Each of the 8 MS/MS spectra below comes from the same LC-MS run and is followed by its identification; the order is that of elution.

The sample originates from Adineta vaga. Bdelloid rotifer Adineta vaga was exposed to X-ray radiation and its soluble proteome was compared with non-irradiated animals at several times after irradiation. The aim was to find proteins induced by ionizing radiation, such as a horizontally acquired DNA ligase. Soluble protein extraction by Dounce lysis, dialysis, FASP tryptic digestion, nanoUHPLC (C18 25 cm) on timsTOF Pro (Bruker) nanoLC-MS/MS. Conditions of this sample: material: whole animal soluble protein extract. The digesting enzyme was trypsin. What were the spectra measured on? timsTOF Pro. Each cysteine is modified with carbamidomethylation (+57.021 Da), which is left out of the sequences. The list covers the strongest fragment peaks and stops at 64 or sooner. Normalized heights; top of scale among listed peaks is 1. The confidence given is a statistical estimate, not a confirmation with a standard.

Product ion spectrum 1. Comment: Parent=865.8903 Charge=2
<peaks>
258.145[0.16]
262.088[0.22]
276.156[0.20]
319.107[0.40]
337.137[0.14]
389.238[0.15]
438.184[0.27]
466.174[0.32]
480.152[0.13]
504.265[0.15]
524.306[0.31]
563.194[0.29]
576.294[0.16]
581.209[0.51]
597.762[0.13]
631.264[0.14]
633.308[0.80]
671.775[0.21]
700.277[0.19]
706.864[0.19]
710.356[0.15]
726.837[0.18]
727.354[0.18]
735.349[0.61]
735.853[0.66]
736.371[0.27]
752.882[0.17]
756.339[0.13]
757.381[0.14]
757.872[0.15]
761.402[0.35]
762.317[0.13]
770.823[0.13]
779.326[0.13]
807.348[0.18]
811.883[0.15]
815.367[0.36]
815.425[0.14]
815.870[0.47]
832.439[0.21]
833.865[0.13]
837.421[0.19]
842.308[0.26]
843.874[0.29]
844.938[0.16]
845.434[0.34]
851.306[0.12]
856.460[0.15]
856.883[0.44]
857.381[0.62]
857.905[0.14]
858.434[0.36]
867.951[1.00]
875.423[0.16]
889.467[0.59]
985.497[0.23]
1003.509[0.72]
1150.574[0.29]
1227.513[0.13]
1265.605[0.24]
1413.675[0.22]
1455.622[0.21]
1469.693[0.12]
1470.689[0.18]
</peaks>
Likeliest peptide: TCGFDFNGAKEDIEK
Est. probability: 0.99
Observed mass: 1729.766 Da
Matched peaks:
<peaks>
258.145[0.16] [y2-18]
262.088[0.22] [b2]
276.156[0.20] [y2]
319.107[0.40] [b3]
337.137[0.14] [?]
389.238[0.15] [y3]
438.184[0.27] [a4]
466.174[0.32] [b4]
480.152[0.13] [internal CGFD]
504.265[0.15] [y4]
524.306[0.31] [?]
563.194[0.29] [b5-18]
576.294[0.16] [?]
581.209[0.51] [b5]
597.762[0.13] [?]
631.264[0.14] [?]
633.308[0.80] [y5]
671.775[0.21] [b12(2+)]
700.277[0.19] [?]
706.864[0.19] [?]
710.356[0.15] [?]
726.837[0.18] [y13-17(2+)]
727.354[0.18] [?]
735.349[0.61] [y13(2+)]
735.853[0.66] [y13(2+) isotope]
736.371[0.27] [?]
752.882[0.17] [?]
756.339[0.13] [?]
757.381[0.14] [?]
757.872[0.15] [?]
761.402[0.35] [y6]
762.317[0.13] [?]
770.823[0.13] [?]
779.326[0.13] [?]
807.348[0.18] [?]
811.883[0.15] [?]
815.367[0.36] [y14(2+)]
815.425[0.14] [y7-17]
815.870[0.47] [y14(2+) isotope]
832.439[0.21] [y7]
833.865[0.13] [?]
837.421[0.19] [?]
842.308[0.26] [b7]
843.874[0.29] [?]
844.938[0.16] [?]
845.434[0.34] [?]
851.306[0.12] [?]
856.460[0.15] [?]
856.883[0.44] [precursor-18(2+)]
857.381[0.62] [precursor-17(2+)]
857.905[0.14] [?]
858.434[0.36] [?]
867.951[1.00] [?]
875.423[0.16] [?]
889.467[0.59] [y8]
985.497[0.23] [y9-18]
1003.509[0.72] [y9]
1150.574[0.29] [y10]
1227.513[0.13] [b11]
1265.605[0.24] [y11]
1413.675[0.22] [?]
1455.622[0.21] [b13]
1469.693[0.12] [y13]
1470.689[0.18] [y13 isotope]
</peaks>

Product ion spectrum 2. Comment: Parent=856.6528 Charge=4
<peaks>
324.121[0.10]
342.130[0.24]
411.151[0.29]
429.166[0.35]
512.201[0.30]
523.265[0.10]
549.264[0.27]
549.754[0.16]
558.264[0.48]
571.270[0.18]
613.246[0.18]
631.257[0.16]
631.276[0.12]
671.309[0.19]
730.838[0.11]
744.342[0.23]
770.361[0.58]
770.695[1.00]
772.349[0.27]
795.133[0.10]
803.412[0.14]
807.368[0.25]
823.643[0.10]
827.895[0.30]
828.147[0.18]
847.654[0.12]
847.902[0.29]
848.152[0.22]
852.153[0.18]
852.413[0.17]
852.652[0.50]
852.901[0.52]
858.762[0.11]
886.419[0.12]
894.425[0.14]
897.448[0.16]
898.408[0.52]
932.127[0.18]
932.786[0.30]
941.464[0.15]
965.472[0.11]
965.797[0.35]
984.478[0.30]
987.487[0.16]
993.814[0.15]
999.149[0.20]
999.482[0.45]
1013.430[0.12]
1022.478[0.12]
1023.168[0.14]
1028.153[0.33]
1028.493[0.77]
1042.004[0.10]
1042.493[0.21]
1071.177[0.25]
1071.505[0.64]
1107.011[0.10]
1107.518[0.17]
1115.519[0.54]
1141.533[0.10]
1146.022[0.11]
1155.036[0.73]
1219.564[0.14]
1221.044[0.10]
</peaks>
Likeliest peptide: DPESTTLNKEPEDSSSTTLHIKDPYDYQGR
Est. probability: 0.99
Observed mass: 3422.582 Da
Matched peaks:
<peaks>
324.121[0.10] [b3-18]
342.130[0.24] [b3]
411.151[0.29] [b4-18]
429.166[0.35] [b4]
512.201[0.30] [b5-18]
523.265[0.10] [y4]
549.264[0.27] [b10-18(2+)]
549.754[0.16] [b10-17(2+)]
558.264[0.48] [b10(2+)]
571.270[0.18] [y9(2+)]
613.246[0.18] [b6-18]
631.257[0.16] [b6]
631.276[0.12] [?]
671.309[0.19] [b12(2+)]
730.838[0.11] [?]
744.342[0.23] [b7]
770.361[0.58] [y20(3+)]
770.695[1.00] [y20(3+) isotope]
772.349[0.27] [b14(2+)]
795.133[0.10] [?]
803.412[0.14] [y13(2+)]
807.368[0.25] [?]
823.643[0.10] [?]
827.895[0.30] [y29(4+)]
828.147[0.18] [y29(4+) isotope]
847.654[0.12] [?]
847.902[0.29] [?]
848.152[0.22] [?]
852.153[0.18] [precursor-18(4+)]
852.413[0.17] [?]
852.652[0.50] [?]
852.901[0.52] [?]
858.762[0.11] [?]
886.419[0.12] [?]
894.425[0.14] [?]
897.448[0.16] [y15(2+)]
898.408[0.52] [y7]
932.127[0.18] [?]
932.786[0.30] [?]
941.464[0.15] [?]
965.472[0.11] [y25(3+)]
965.797[0.35] [?]
984.478[0.30] [y17(2+)]
987.487[0.16] [?]
993.814[0.15] [?]
999.149[0.20] [y26(3+)]
999.482[0.45] [y26(3+) isotope]
1013.430[0.12] [y8]
1022.478[0.12] [?]
1023.168[0.14] [?]
1028.153[0.33] [y27(3+)]
1028.493[0.77] [y27(3+) isotope]
1042.004[0.10] [y18(2+)]
1042.493[0.21] [?]
1071.177[0.25] [y28(3+)]
1071.505[0.64] [y28(3+) isotope]
1107.011[0.10] [?]
1107.518[0.17] [?]
1115.519[0.54] [b10]
1141.533[0.10] [y9]
1146.022[0.11] [y20-18(2+)]
1155.036[0.73] [y20(2+)]
1219.564[0.14] [y21(2+)]
1221.044[0.10] [?]
</peaks>

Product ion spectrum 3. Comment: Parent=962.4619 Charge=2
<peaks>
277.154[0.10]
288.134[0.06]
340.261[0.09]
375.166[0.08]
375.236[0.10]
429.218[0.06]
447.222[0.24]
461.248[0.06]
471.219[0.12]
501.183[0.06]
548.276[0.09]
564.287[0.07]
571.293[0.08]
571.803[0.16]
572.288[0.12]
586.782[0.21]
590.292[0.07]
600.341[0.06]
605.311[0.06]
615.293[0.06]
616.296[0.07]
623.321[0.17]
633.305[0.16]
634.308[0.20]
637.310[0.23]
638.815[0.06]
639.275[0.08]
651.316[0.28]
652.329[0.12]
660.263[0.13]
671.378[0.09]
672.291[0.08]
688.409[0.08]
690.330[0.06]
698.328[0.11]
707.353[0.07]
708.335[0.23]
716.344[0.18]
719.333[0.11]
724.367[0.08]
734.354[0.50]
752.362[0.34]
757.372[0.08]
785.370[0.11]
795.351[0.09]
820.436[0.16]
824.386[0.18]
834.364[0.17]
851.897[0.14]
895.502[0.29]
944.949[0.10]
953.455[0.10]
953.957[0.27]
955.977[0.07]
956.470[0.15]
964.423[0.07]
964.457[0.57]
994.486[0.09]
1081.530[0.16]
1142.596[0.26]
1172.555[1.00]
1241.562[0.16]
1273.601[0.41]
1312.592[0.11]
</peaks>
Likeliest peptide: LYSTWTPLQDEETNAR
Est. probability: 0.90
Observed mass: 1922.909 Da
Matched peaks:
<peaks>
277.154[0.10] [b2]
288.134[0.06] [internal TW]
340.261[0.09] [?]
375.166[0.08] [internal STW]
375.236[0.10] [?]
429.218[0.06] [?]
447.222[0.24] [b4-18]
461.248[0.06] [y4]
471.219[0.12] [?]
501.183[0.06] [?]
548.276[0.09] [?]
564.287[0.07] [?]
571.293[0.08] [?]
571.803[0.16] [?]
572.288[0.12] [?]
586.782[0.21] [y10(2+)]
590.292[0.07] [y5]
600.341[0.06] [?]
605.311[0.06] [?]
615.293[0.06] [?]
616.296[0.07] [?]
623.321[0.17] [a5]
633.305[0.16] [b5-18]
634.308[0.20] [?]
637.310[0.23] [y11(2+)]
638.815[0.06] [?]
639.275[0.08] [?]
651.316[0.28] [b5]
652.329[0.12] [?]
660.263[0.13] [?]
671.378[0.09] [?]
672.291[0.08] [?]
688.409[0.08] [?]
690.330[0.06] [?]
698.328[0.11] [?]
707.353[0.07] [?]
708.335[0.23] [?]
716.344[0.18] [?]
719.333[0.11] [y6]
724.367[0.08] [a6]
734.354[0.50] [b6-18]
752.362[0.34] [b6]
757.372[0.08] [?]
785.370[0.11] [?]
795.351[0.09] [?]
820.436[0.16] [?]
824.386[0.18] [y14(2+)]
834.364[0.17] [y7]
851.897[0.14] [?]
895.502[0.29] [?]
944.949[0.10] [?]
953.455[0.10] [precursor-18(2+)]
953.957[0.27] [precursor-17(2+)]
955.977[0.07] [?]
956.470[0.15] [?]
964.423[0.07] [?]
964.457[0.57] [?]
994.486[0.09] [?]
1081.530[0.16] [?]
1142.596[0.26] [?]
1172.555[1.00] [y10]
1241.562[0.16] [?]
1273.601[0.41] [y11]
1312.592[0.11] [?]
</peaks>

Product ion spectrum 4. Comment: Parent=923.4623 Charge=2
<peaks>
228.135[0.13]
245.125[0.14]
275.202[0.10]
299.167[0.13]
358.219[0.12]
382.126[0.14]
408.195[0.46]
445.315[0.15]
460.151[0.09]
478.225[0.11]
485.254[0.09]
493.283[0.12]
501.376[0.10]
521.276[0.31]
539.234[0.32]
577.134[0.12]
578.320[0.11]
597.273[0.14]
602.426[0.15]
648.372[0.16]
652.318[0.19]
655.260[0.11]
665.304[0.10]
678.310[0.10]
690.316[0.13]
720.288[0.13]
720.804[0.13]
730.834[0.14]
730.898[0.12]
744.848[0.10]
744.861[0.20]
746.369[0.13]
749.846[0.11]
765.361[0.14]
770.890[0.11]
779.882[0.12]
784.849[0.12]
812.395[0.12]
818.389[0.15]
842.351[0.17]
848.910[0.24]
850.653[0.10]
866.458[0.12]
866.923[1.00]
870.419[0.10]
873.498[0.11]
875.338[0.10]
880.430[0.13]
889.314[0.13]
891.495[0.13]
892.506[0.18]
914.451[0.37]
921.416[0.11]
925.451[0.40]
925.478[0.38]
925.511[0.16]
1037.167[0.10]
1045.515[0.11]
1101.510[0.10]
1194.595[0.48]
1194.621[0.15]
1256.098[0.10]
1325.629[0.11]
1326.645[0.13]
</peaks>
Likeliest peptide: IPFYMSTDCETLLKK
Est. probability: 0.99
Observed mass: 1844.910 Da
Matched peaks:
<peaks>
228.135[0.13] [?]
245.125[0.14] [?]
275.202[0.10] [?]
299.167[0.13] [?]
358.219[0.12] [b3]
382.126[0.14] [?]
408.195[0.46] [?]
445.315[0.15] [?]
460.151[0.09] [?]
478.225[0.11] [?]
485.254[0.09] [?]
493.283[0.12] [a4]
501.376[0.10] [y4]
521.276[0.31] [b4]
539.234[0.32] [internal PFYM]
577.134[0.12] [?]
578.320[0.11] [?]
597.273[0.14] [?]
602.426[0.15] [y5]
648.372[0.16] [?]
652.318[0.19] [b5]
655.260[0.11] [?]
665.304[0.10] [?]
678.310[0.10] [?]
690.316[0.13] [?]
720.288[0.13] [?]
720.804[0.13] [?]
730.834[0.14] [?]
730.898[0.12] [?]
744.848[0.10] [?]
744.861[0.20] [y12(2+)]
746.369[0.13] [?]
749.846[0.11] [?]
765.361[0.14] [?]
770.890[0.11] [?]
779.882[0.12] [?]
784.849[0.12] [?]
812.395[0.12] [?]
818.389[0.15] [y13(2+)]
842.351[0.17] [?]
848.910[0.24] [?]
850.653[0.10] [?]
866.458[0.12] [?]
866.923[1.00] [y14(2+)]
870.419[0.10] [?]
873.498[0.11] [y7-18]
875.338[0.10] [?]
880.430[0.13] [?]
889.314[0.13] [?]
891.495[0.13] [y7]
892.506[0.18] [?]
914.451[0.37] [precursor-18(2+)]
921.416[0.11] [?]
925.451[0.40] [?]
925.478[0.38] [?]
925.511[0.16] [?]
1037.167[0.10] [?]
1045.515[0.11] [?]
1101.510[0.10] [?]
1194.595[0.48] [y10]
1194.621[0.15] [?]
1256.098[0.10] [?]
1325.629[0.11] [y11]
1326.645[0.13] [?]
</peaks>

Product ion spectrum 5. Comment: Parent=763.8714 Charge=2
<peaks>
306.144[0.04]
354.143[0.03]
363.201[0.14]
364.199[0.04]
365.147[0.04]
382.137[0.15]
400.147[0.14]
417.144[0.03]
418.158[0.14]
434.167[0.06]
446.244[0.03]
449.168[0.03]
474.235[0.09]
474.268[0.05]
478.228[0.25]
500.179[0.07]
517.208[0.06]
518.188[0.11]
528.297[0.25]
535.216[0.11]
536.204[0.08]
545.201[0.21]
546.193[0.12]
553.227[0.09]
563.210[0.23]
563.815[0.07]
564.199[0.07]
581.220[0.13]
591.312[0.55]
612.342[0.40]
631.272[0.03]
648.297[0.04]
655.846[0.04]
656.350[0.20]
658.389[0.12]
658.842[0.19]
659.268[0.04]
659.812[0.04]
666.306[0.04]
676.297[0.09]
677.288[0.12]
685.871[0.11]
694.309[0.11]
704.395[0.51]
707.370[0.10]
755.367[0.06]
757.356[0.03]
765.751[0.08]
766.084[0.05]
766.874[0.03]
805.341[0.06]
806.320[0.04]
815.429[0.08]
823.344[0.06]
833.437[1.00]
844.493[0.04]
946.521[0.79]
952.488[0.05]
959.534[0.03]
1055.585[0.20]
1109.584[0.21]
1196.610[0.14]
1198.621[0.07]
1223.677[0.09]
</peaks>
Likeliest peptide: ESNSYIEILDSTR
Est. probability: 0.99
Observed mass: 1525.728 Da
Matched peaks:
<peaks>
306.144[0.04] [?]
354.143[0.03] [?]
363.201[0.14] [y3]
364.199[0.04] [?]
365.147[0.04] [internal NSY]
382.137[0.15] [?]
400.147[0.14] [b4-18]
417.144[0.03] [?]
418.158[0.14] [b4]
434.167[0.06] [?]
446.244[0.03] [?]
449.168[0.03] [?]
474.235[0.09] [?]
474.268[0.05] [?]
478.228[0.25] [y4]
500.179[0.07] [?]
517.208[0.06] [?]
518.188[0.11] [?]
528.297[0.25] [?]
535.216[0.11] [?]
536.204[0.08] [?]
545.201[0.21] [?]
546.193[0.12] [?]
553.227[0.09] [a5]
563.210[0.23] [b5-18]
563.815[0.07] [?]
564.199[0.07] [b5-17]
581.220[0.13] [b5]
591.312[0.55] [y5]
612.342[0.40] [?]
631.272[0.03] [?]
648.297[0.04] [?]
655.846[0.04] [?]
656.350[0.20] [?]
658.389[0.12] [?]
658.842[0.19] [?]
659.268[0.04] [?]
659.812[0.04] [?]
666.306[0.04] [a6]
676.297[0.09] [b6-18]
677.288[0.12] [b6-17]
685.871[0.11] [?]
694.309[0.11] [b6]
704.395[0.51] [y6]
707.370[0.10] [?]
755.367[0.06] [precursor-17(2+)]
757.356[0.03] [?]
765.751[0.08] [?]
766.084[0.05] [?]
766.874[0.03] [?]
805.341[0.06] [b7-18]
806.320[0.04] [b7-17]
815.429[0.08] [y7-18]
823.344[0.06] [b7]
833.437[1.00] [y7]
844.493[0.04] [?]
946.521[0.79] [y8]
952.488[0.05] [?]
959.534[0.03] [?]
1055.585[0.20] [?]
1109.584[0.21] [y9]
1196.610[0.14] [y10]
1198.621[0.07] [?]
1223.677[0.09] [?]
</peaks>

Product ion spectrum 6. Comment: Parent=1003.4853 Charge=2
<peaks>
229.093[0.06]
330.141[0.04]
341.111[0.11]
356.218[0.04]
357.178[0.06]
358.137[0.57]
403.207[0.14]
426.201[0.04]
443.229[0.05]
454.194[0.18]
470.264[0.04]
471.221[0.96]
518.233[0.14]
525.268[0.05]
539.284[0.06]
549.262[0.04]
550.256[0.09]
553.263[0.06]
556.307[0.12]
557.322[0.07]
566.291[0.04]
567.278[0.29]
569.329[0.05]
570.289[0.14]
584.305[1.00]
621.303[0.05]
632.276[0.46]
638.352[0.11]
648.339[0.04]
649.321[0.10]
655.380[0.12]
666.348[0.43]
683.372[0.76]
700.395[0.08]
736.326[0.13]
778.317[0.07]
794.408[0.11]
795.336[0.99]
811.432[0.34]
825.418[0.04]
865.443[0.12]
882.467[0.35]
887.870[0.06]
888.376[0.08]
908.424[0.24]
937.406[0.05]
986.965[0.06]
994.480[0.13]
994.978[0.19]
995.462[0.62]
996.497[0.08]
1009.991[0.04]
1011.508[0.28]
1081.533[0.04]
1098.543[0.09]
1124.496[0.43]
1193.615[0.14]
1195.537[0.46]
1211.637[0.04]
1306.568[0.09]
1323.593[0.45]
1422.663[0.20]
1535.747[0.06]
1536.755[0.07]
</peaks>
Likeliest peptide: NNELIVQAENVYNDNTR
Est. probability: 0.99
Observed mass: 2004.956 Da
Matched peaks:
<peaks>
229.093[0.06] [b2]
330.141[0.04] [a3]
341.111[0.11] [b3-17]
356.218[0.04] [internal ELI]
357.178[0.06] [internal NEL]
358.137[0.57] [b3]
403.207[0.14] [?]
426.201[0.04] [?]
443.229[0.05] [?]
454.194[0.18] [b4-17]
470.264[0.04] [internal NELI]
471.221[0.96] [b4]
518.233[0.14] [?]
525.268[0.05] [?]
539.284[0.06] [?]
549.262[0.04] [?]
550.256[0.09] [?]
553.263[0.06] [?]
556.307[0.12] [a5]
557.322[0.07] [?]
566.291[0.04] [b5-18]
567.278[0.29] [b5-17]
569.329[0.05] [?]
570.289[0.14] [?]
584.305[1.00] [b5]
621.303[0.05] [?]
632.276[0.46] [?]
638.352[0.11] [?]
648.339[0.04] [?]
649.321[0.10] [?]
655.380[0.12] [a6]
666.348[0.43] [b6-17]
683.372[0.76] [b6]
700.395[0.08] [?]
736.326[0.13] [?]
778.317[0.07] [?]
794.408[0.11] [b7-17]
795.336[0.99] [?]
811.432[0.34] [b7]
825.418[0.04] [?]
865.443[0.12] [b8-17]
882.467[0.35] [b8]
887.870[0.06] [?]
888.376[0.08] [?]
908.424[0.24] [?]
937.406[0.05] [?]
986.965[0.06] [?]
994.480[0.13] [precursor-18(2+)]
994.978[0.19] [precursor-17(2+)]
995.462[0.62] [y8]
996.497[0.08] [?]
1009.991[0.04] [?]
1011.508[0.28] [b9]
1081.533[0.04] [?]
1098.543[0.09] [?]
1124.496[0.43] [y9]
1193.615[0.14] [?]
1195.537[0.46] [y10]
1211.637[0.04] [?]
1306.568[0.09] [y11-17]
1323.593[0.45] [y11]
1422.663[0.20] [y12]
1535.747[0.06] [y13]
1536.755[0.07] [y13 isotope]
</peaks>

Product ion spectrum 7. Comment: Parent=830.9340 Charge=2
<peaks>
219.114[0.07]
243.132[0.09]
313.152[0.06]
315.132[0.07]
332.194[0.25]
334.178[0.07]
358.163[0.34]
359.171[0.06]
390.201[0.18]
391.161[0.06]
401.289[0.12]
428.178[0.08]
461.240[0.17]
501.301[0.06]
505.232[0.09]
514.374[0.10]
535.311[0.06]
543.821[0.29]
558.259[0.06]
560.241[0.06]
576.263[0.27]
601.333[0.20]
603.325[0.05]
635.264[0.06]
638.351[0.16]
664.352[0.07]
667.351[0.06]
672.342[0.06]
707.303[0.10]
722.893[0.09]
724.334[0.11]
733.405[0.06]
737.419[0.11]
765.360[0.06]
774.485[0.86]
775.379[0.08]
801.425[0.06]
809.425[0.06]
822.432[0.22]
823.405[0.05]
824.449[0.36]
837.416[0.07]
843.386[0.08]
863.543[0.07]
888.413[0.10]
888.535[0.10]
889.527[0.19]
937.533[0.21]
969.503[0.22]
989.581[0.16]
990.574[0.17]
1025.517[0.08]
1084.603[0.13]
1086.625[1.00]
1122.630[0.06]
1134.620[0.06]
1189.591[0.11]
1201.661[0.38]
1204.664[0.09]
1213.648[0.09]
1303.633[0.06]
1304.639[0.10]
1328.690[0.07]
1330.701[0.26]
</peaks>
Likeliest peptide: GYLNEFISVYTLNK
Est. probability: 0.99
Observed mass: 1659.853 Da
Matched peaks:
<peaks>
219.114[0.07] [?]
243.132[0.09] [?]
313.152[0.06] [?]
315.132[0.07] [?]
332.194[0.25] [?]
334.178[0.07] [b3]
358.163[0.34] [?]
359.171[0.06] [?]
390.201[0.18] [?]
391.161[0.06] [?]
401.289[0.12] [?]
428.178[0.08] [?]
461.240[0.17] [?]
501.301[0.06] [?]
505.232[0.09] [?]
514.374[0.10] [?]
535.311[0.06] [?]
543.821[0.29] [?]
558.259[0.06] [?]
560.241[0.06] [b5-17]
576.263[0.27] [?]
601.333[0.20] [?]
603.325[0.05] [?]
635.264[0.06] [?]
638.351[0.16] [y5]
664.352[0.07] [y11(2+)]
667.351[0.06] [?]
672.342[0.06] [?]
707.303[0.10] [b6-17]
722.893[0.09] [?]
724.334[0.11] [b6]
733.405[0.06] [?]
737.419[0.11] [y6]
765.360[0.06] [?]
774.485[0.86] [?]
775.379[0.08] [?]
801.425[0.06] [?]
809.425[0.06] [a7]
822.432[0.22] [precursor-17(2+)]
823.405[0.05] [?]
824.449[0.36] [y7]
837.416[0.07] [b7]
843.386[0.08] [?]
863.543[0.07] [?]
888.413[0.10] [?]
888.535[0.10] [?]
889.527[0.19] [?]
937.533[0.21] [y8]
969.503[0.22] [?]
989.581[0.16] [?]
990.574[0.17] [?]
1025.517[0.08] [?]
1084.603[0.13] [y9]
1086.625[1.00] [?]
1122.630[0.06] [?]
1134.620[0.06] [?]
1189.591[0.11] [?]
1201.661[0.38] [?]
1204.664[0.09] [?]
1213.648[0.09] [y10]
1303.633[0.06] [?]
1304.639[0.10] [?]
1328.690[0.07] [?]
1330.701[0.26] [?]
</peaks>

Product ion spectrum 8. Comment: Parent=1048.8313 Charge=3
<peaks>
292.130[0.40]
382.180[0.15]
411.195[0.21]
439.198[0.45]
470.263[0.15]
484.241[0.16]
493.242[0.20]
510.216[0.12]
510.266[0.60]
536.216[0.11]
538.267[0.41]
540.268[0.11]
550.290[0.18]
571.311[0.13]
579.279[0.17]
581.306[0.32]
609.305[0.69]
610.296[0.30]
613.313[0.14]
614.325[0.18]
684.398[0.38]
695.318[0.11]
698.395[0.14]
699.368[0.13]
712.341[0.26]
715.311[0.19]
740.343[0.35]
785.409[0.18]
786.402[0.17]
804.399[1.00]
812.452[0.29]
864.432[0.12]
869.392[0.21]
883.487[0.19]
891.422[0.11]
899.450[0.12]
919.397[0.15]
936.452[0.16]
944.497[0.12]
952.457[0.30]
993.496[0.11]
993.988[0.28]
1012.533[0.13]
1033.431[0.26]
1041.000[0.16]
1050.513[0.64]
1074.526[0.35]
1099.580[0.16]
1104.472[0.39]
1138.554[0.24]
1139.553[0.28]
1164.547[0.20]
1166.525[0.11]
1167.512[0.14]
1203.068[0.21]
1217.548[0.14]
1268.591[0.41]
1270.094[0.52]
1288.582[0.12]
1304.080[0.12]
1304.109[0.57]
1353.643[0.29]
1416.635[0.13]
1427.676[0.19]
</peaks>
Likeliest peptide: GYAFVAMEQYQEAQMAVQSLNATPFHGR
Est. probability: 0.99
Observed mass: 3143.472 Da
Matched peaks:
<peaks>
292.130[0.40] [b3]
382.180[0.15] [internal YAF]
411.195[0.21] [?]
439.198[0.45] [b4]
470.263[0.15] [?]
484.241[0.16] [?]
493.242[0.20] [?]
510.216[0.12] [?]
510.266[0.60] [?]
536.216[0.11] [?]
538.267[0.41] [b5]
540.268[0.11] [?]
550.290[0.18] [y10(2+)]
571.311[0.13] [?]
579.279[0.17] [?]
581.306[0.32] [a6]
609.305[0.69] [b6]
610.296[0.30] [?]
613.313[0.14] [y5]
614.325[0.18] [y11(2+)]
684.398[0.38] [?]
695.318[0.11] [?]
698.395[0.14] [?]
699.368[0.13] [y13(2+)]
712.341[0.26] [?]
715.311[0.19] [?]
740.343[0.35] [b7]
785.409[0.18] [y7]
786.402[0.17] [?]
804.399[1.00] [?]
812.452[0.29] [?]
864.432[0.12] [y16(2+)]
869.392[0.21] [b8]
883.487[0.19] [?]
891.422[0.11] [?]
899.450[0.12] [y8]
919.397[0.15] [?]
936.452[0.16] [?]
944.497[0.12] [?]
952.457[0.30] [?]
993.496[0.11] [?]
993.988[0.28] [?]
1012.533[0.13] [y9]
1033.431[0.26] [?]
1041.000[0.16] [?]
1050.513[0.64] [?]
1074.526[0.35] [y19(2+)]
1099.580[0.16] [y10]
1104.472[0.39] [?]
1138.554[0.24] [y20(2+)]
1139.553[0.28] [?]
1164.547[0.20] [?]
1166.525[0.11] [?]
1167.512[0.14] [?]
1203.068[0.21] [y21(2+)]
1217.548[0.14] [?]
1268.591[0.41] [y22(2+)]
1270.094[0.52] [?]
1288.582[0.12] [b11]
1304.080[0.12] [?]
1304.109[0.57] [y23(2+)]
1353.643[0.29] [y24(2+)]
1416.635[0.13] [?]
1427.676[0.19] [?]
</peaks>